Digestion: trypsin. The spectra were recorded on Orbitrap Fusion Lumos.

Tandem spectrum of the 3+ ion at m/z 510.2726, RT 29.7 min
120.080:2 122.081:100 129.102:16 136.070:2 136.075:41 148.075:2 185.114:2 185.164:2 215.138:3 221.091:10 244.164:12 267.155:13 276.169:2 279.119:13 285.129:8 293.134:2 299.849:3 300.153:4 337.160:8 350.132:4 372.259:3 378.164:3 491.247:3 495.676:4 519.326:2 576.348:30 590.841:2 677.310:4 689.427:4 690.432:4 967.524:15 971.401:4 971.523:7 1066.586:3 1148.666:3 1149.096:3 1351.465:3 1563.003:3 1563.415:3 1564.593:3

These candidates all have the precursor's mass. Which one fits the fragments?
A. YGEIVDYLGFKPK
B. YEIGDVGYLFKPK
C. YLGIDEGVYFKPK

Option A. b and y ions matched in the spectrum: 10 for A, 5 for B and 4 for C.

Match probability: 99%
Matched peaks:
imm(F) 120.080
y1-H2O 129.102
imm(Y) 136.075
b2 221.091
y2 244.164
int(GEI) 300.153
b3 350.132
y3 372.259
int(VDY) 378.164
int(IVDY) 491.247
y4 519.326
y5 576.348
b6 677.310
y6 689.427
y8 967.524
y9 1066.586